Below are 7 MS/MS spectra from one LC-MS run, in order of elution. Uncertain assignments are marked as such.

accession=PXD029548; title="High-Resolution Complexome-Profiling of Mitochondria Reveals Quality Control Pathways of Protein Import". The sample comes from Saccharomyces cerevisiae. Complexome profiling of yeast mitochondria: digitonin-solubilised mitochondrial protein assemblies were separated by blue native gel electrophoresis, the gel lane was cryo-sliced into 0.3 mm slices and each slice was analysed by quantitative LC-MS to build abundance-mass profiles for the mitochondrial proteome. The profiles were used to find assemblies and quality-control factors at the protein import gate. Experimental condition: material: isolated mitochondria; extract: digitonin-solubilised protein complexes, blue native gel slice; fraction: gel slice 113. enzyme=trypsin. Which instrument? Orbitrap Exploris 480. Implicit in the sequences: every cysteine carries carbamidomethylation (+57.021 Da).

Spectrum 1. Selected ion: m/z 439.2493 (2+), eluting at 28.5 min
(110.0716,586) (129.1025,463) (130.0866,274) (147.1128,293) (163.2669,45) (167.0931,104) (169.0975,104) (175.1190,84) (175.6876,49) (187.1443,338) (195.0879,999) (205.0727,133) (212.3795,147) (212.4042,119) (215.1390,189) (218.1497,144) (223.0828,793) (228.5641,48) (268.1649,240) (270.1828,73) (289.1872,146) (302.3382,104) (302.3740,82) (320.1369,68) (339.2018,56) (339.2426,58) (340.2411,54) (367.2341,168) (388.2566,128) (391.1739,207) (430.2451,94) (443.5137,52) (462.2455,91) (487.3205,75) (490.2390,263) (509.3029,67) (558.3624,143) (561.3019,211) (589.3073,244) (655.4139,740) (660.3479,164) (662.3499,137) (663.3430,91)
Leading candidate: (+27.99)-GHPAVVAAK
Estimated confidence: fairly high, 85%
Bond coverage: 7 of 8; Source protein: Mitochondrial 2-oxodicarboxylate carrier 1 (ODC1, Q03028)
Interpreted peaks:
(110.0716,586)[imm H] (129.1025,463)[y1-18] (130.0866,274)[y1-17] (147.1128,293)[y1] (163.2669,45)[unassigned] (167.0931,104)[unassigned] (169.0975,104)[internal PA] (175.1190,84)[unassigned] (175.6876,49)[unassigned] (187.1443,338)[unassigned] (195.0879,999)[a2] (205.0727,133)[b2-18] (212.3795,147)[unassigned] (212.4042,119)[unassigned] (215.1390,189)[unassigned] (218.1497,144)[y2] (223.0828,793)[b2] (228.5641,48)[unassigned] (268.1649,240)[internal PAV] (270.1828,73)[internal AVV] (289.1872,146)[y3] (302.3382,104)[unassigned] (302.3740,82)[unassigned] (320.1369,68)[b3] (339.2018,56)[unassigned] (339.2426,58)[unassigned] (340.2411,54)[unassigned] (367.2341,168)[internal PAVV] (388.2566,128)[y4] (391.1739,207)[b4] (430.2451,94)[parent-18^2] (443.5137,52)[unassigned] (462.2455,91)[a5] (487.3205,75)[y5] (490.2390,263)[b5] (509.3029,67)[unassigned] (558.3624,143)[y6] (561.3019,211)[unassigned] (589.3073,244)[b6] (655.4139,740)[y7] (660.3479,164)[b7] (662.3499,137)[unassigned] (663.3430,91)[unassigned]

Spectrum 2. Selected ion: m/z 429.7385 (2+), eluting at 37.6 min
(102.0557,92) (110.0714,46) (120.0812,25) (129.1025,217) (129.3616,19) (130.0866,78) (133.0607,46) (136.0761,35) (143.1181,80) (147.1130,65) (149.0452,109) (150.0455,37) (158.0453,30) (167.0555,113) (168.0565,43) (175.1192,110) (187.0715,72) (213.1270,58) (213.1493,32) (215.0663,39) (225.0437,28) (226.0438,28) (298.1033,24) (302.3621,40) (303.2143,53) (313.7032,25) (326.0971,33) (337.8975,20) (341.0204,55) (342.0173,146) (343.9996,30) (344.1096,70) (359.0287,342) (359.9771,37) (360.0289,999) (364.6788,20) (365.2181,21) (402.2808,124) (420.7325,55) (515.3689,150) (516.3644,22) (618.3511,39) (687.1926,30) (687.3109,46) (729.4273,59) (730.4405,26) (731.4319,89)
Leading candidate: not identified

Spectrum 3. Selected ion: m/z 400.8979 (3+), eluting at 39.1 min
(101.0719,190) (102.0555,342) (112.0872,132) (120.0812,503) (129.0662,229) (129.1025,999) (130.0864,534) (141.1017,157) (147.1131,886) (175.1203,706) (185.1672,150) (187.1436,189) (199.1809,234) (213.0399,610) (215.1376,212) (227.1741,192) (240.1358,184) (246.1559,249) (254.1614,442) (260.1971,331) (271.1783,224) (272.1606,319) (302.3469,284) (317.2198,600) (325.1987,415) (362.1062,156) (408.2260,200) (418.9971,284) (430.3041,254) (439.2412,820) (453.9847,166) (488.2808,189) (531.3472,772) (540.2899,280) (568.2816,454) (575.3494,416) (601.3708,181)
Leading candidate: RPANETTIGLK isolated at M+1
Estimated confidence: high, 99%
Bond coverage: 9 of 10; Source protein: Protoporphyrinogen oxidase (HEM14, P40012)
Interpreted peaks:
(101.0719,190)[unassigned] (102.0555,342)[imm E] (112.0872,132)[imm R-17] (120.0812,503)[unassigned] (129.0662,229)[unassigned] (129.1025,999)[y1-18] (130.0864,534)[y1-17] (141.1017,157)[unassigned] (147.1131,886)[y1] (175.1203,706)[unassigned] (185.1672,150)[unassigned] (187.1436,189)[internal TI-28] (199.1809,234)[unassigned] (213.0399,610)[unassigned] (215.1376,212)[internal TI] (227.1741,192)[unassigned] (240.1358,184)[unassigned] (246.1559,249)[unassigned] (254.1614,442)[b2] (260.1971,331)[y2] (271.1783,224)[unassigned] (272.1606,319)[internal TIG] (302.3469,284)[unassigned] (317.2198,600)[y3] (325.1987,415)[b3] (362.1062,156)[unassigned] (408.2260,200)[unassigned] (418.9971,284)[unassigned] (430.3041,254)[y4] (439.2412,820)[b4] (453.9847,166)[unassigned] (488.2808,189)[unassigned] (531.3472,772)[y5] (540.2899,280)[a5] (568.2816,454)[b5] (575.3494,416)[unassigned] (601.3708,181)[unassigned]

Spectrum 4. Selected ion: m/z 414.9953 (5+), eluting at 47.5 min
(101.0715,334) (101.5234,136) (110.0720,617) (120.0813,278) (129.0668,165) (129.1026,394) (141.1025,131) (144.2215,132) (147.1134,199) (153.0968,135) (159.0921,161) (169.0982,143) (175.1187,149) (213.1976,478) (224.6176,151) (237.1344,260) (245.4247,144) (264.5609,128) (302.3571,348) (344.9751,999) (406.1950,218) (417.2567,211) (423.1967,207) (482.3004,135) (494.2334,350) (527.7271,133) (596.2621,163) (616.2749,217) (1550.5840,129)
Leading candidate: VHGEAPAFAHGYQYHN(+0.98)GSK
Estimated confidence: fairly high, 85%
Bond coverage: 7 of 18; Source protein: DNA-directed RNA polymerase, mitochondrial (RPO41, P13433)
Interpreted peaks:
(101.0715,334)[imm Q] (101.5234,136)[unassigned] (110.0720,617)[imm H] (120.0813,278)[imm F] (129.0668,165)[unassigned] (129.1026,394)[y1-18] (141.1025,131)[unassigned] (144.2215,132)[unassigned] (147.1134,199)[y1] (153.0968,135)[unassigned] (159.0921,161)[unassigned] (169.0982,143)[unassigned] (175.1187,149)[unassigned] (213.1976,478)[unassigned] (224.6176,151)[unassigned] (237.1344,260)[b2] (245.4247,144)[unassigned] (264.5609,128)[unassigned] (302.3571,348)[unassigned] (344.9751,999)[unassigned] (406.1950,218)[y4] (417.2567,211)[unassigned] (423.1967,207)[b4] (482.3004,135)[unassigned] (494.2334,350)[b5] (527.7271,133)[y9^2] (596.2621,163)[y10^2] (616.2749,217)[unassigned] (1550.5840,129)[unassigned]

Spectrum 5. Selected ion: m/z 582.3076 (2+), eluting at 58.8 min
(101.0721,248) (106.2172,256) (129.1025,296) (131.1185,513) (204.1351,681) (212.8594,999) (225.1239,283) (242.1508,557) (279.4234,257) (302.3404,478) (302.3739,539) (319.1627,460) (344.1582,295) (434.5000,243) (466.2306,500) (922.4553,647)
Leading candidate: LQTNQIFN(+0.98)GK
Estimated confidence: fairly high, 90%
Bond coverage: 4 of 9; Source protein: Protein FMP25, mitochondrial (FMP25, Q08023)
Interpreted peaks:
(101.0721,248)[imm Q] (106.2172,256)[unassigned] (129.1025,296)[y1-18] (131.1185,513)[unassigned] (204.1351,681)[y2] (212.8594,999)[unassigned] (225.1239,283)[b2-17] (242.1508,557)[b2] (279.4234,257)[unassigned] (302.3404,478)[unassigned] (302.3739,539)[unassigned] (319.1627,460)[y3] (344.1582,295)[internal QTN] (434.5000,243)[unassigned] (466.2306,500)[y4] (922.4553,647)[unassigned]

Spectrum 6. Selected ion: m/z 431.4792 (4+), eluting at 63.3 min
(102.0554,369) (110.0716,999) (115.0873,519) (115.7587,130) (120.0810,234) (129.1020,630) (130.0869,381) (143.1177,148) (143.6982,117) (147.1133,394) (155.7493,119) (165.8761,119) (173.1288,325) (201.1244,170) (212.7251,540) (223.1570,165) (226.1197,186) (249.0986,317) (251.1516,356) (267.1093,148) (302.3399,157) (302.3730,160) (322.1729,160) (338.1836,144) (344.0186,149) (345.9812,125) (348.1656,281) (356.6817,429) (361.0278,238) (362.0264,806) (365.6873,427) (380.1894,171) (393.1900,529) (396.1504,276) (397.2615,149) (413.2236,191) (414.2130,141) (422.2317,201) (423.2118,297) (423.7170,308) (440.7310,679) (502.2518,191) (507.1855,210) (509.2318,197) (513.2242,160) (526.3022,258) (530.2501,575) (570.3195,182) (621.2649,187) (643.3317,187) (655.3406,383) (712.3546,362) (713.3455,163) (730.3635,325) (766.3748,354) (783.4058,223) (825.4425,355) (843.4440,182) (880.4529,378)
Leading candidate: (+27.99)-NLHHLSLPQEEHLK
Estimated confidence: fairly high, 90%
Bond coverage: 10 of 13; Source protein: Cytochrome oxidase assembly protein SHY1 (SHY1, P53266)
Interpreted peaks:
(102.0554,369)[imm E] (110.0716,999)[imm H] (115.0873,519)[unassigned] (115.7587,130)[unassigned] (120.0810,234)[unassigned] (129.1020,630)[y1-18] (130.0869,381)[y1-17] (143.1177,148)[unassigned] (143.6982,117)[unassigned] (147.1133,394)[y1] (155.7493,119)[unassigned] (165.8761,119)[unassigned] (173.1288,325)[internal LS-28] (201.1244,170)[internal LS] (212.7251,540)[unassigned] (223.1570,165)[internal LH-28] (226.1197,186)[internal PQ] (249.0986,317)[internal EH-18] (251.1516,356)[internal LH] (267.1093,148)[internal EH] (302.3399,157)[unassigned] (302.3730,160)[unassigned] (322.1729,160)[b5^2] (338.1836,144)[internal HLS] (344.0186,149)[unassigned] (345.9812,125)[unassigned] (348.1656,281)[unassigned] (356.6817,429)[b6-18^2] (361.0278,238)[unassigned] (362.0264,806)[unassigned] (365.6873,427)[b6^2] (380.1894,171)[unassigned] (393.1900,529)[b3] (396.1504,276)[internal EEH] (397.2615,149)[y3] (413.2236,191)[b7-18^2] (414.2130,141)[unassigned] (422.2317,201)[b7^2] (423.2118,297)[unassigned] (423.7170,308)[unassigned] (440.7310,679)[y7^2] (502.2518,191)[a4] (507.1855,210)[unassigned] (509.2318,197)[unassigned] (513.2242,160)[b4-17] (526.3022,258)[y4] (530.2501,575)[b4] (570.3195,182)[unassigned] (621.2649,187)[internal PQEEH] (643.3317,187)[b5] (655.3406,383)[y5] (712.3546,362)[b6-18] (713.3455,163)[b6-17] (730.3635,325)[b6] (766.3748,354)[y6-17] (783.4058,223)[y6] (825.4425,355)[b7-18] (843.4440,182)[b7] (880.4529,378)[y7]

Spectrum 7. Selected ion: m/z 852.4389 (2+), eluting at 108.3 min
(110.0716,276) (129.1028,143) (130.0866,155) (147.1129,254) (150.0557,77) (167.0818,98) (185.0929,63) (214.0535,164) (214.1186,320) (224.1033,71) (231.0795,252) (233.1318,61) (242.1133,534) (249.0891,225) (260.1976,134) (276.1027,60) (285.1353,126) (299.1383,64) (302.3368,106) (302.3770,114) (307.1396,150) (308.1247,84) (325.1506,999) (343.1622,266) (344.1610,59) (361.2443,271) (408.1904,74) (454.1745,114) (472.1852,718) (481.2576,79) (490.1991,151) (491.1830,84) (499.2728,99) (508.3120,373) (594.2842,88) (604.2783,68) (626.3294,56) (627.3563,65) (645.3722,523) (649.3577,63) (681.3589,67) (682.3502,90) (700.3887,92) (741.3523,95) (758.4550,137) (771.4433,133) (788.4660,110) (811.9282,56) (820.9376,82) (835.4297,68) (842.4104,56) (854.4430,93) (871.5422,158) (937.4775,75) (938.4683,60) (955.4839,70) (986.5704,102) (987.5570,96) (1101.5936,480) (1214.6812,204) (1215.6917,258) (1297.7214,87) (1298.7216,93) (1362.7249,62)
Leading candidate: (+27.99)-NVTM(+15.99)IDDLIHFTLK
Estimated confidence: fairly high, 90%
Bond coverage: 12 of 13; Source protein: Cytochrome b-c1 complex subunit 1, mitochondrial (COR1, P07256)
Interpreted peaks:
(110.0716,276)[imm H] (129.1028,143)[y1-18] (130.0866,155)[y1-17] (147.1129,254)[y1] (150.0557,77)[unassigned] (167.0818,98)[unassigned] (185.0929,63)[unassigned] (214.0535,164)[unassigned] (214.1186,320)[a2] (224.1033,71)[b2-18] (231.0795,252)[internal TM(+15.99)-18] (233.1318,61)[unassigned] (242.1133,534)[b2] (249.0891,225)[internal TM(+15.99)] (260.1976,134)[y2] (276.1027,60)[unassigned] (285.1353,126)[internal HF] (299.1383,64)[unassigned] (302.3368,106)[unassigned] (302.3770,114)[unassigned] (307.1396,150)[unassigned] (308.1247,84)[unassigned] (325.1506,999)[b3-18] (343.1622,266)[b3] (344.1610,59)[unassigned] (361.2443,271)[y3] (408.1904,74)[unassigned] (454.1745,114)[unassigned] (472.1852,718)[b4-18] (481.2576,79)[unassigned] (490.1991,151)[b4] (491.1830,84)[internal M(+15.99)IDD] (499.2728,99)[unassigned] (508.3120,373)[y4] (594.2842,88)[unassigned] (604.2783,68)[unassigned] (626.3294,56)[unassigned] (627.3563,65)[y5-18] (645.3722,523)[y5] (649.3577,63)[y11-64^2] (681.3589,67)[y11^2] (682.3502,90)[unassigned] (700.3887,92)[unassigned] (741.3523,95)[unassigned] (758.4550,137)[y6] (771.4433,133)[unassigned] (788.4660,110)[unassigned] (811.9282,56)[unassigned] (820.9376,82)[unassigned] (835.4297,68)[unassigned] (842.4104,56)[unassigned] (854.4430,93)[unassigned] (871.5422,158)[y7] (937.4775,75)[unassigned] (938.4683,60)[unassigned] (955.4839,70)[unassigned] (986.5704,102)[y8] (987.5570,96)[unassigned] (1101.5936,480)[y9] (1214.6812,204)[y10] (1215.6917,258)[y10 isotope] (1297.7214,87)[y11-64] (1298.7216,93)[y11-64 isotope] (1362.7249,62)[unassigned]